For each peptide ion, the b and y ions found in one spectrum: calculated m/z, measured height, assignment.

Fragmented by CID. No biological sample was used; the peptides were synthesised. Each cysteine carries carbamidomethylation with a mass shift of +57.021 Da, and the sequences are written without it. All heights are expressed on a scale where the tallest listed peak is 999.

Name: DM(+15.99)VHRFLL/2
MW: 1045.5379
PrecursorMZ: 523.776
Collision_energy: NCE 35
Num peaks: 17
245.1860 47 y2
263.0696 129 b2
328.1527 47 b5 2+
343.2108 35 y5 2+
362.1380 47 b3
392.2544 24 y3
392.7451 118 y6 2+
401.6869 564 b6 2+
458.2289 999 b7 2+
466.2628 212 y7 2+
499.1969 118 b4
548.3555 223 y4
655.2980 106 b5
685.4144 306 y5
784.4828 176 y6
802.3665 94 b6
915.4506 24 b7

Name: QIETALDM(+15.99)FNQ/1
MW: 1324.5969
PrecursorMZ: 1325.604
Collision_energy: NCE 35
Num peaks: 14
408.1878 20 y3
543.2773 60 b5
555.2231 120 y4
656.3614 150 b6
670.2501 450 y5
771.3883 250 b7
783.3342 529 y6
854.3713 450 y7
918.4237 360 b8
955.4189 629 y8
1065.4921 599 b9
1084.4615 470 y9
1179.5350 999 b10
1197.5457 200 y10

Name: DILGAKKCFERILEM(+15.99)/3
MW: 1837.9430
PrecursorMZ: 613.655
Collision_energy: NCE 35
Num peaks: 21
229.1183 80 b2
295.0958 20 y2
342.2024 20 b3
408.1799 10 y3
517.2786 10 b9 2+
521.2640 10 y4
557.2570 40 y8 2+
581.7999 20 b10 2+
621.3045 10 y9 2+
659.8505 40 b11 2+
677.3651 30 y5
685.3520 30 y10 2+
716.3925 50 b12 2+
720.8705 60 y11 2+
726.4509 20 b7
749.3812 729 y12 2+
772.9345 230 b13 2+
806.4077 999 y6
837.4558 440 b14 2+
953.4761 20 y7
1113.5067 20 y8

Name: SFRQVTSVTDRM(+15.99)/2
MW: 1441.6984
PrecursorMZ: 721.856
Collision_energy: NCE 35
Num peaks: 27
235.1077 10 b2
322.1544 320 y2
362.6683 10 y6 2+
391.2088 150 b3
403.7114 20 b7 2+
413.1922 40 y7 2+
437.1813 30 y3
453.2456 20 b8 2+
462.7264 30 y8 2+
503.7694 80 b9 2+
519.2674 100 b4
526.7557 30 y9 2+
538.2290 90 y4
561.2829 70 b10 2+
604.8062 50 y10 2+
618.3358 160 b5
637.2974 100 y5
639.3335 539 b11 2+
678.3405 130 y11 2+
806.4155 40 b7
825.3771 110 y7
905.4839 180 b8
924.4455 50 y8
1006.5316 50 b9
1052.5040 150 y9
1121.5586 999 b10
1208.6052 20 y10

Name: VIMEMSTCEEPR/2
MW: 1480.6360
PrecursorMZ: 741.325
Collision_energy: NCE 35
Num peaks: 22
213.1598 30 b2
272.1717 599 y2
344.2002 80 b3
396.1713 10 y6 2+
401.2143 230 y3
473.2428 240 b4
505.2075 50 y8 2+
530.2569 240 y4
569.7288 20 y9 2+
604.2833 320 b5
635.2490 999 y10 2+
690.2875 380 y5
691.3154 310 b6
791.3352 380 y6
792.3630 220 b7
878.3672 889 y7
952.3937 110 b8
1009.4077 529 y8
1081.4363 200 b9
1138.4503 320 y9
1210.4789 669 b10
1269.4908 310 y10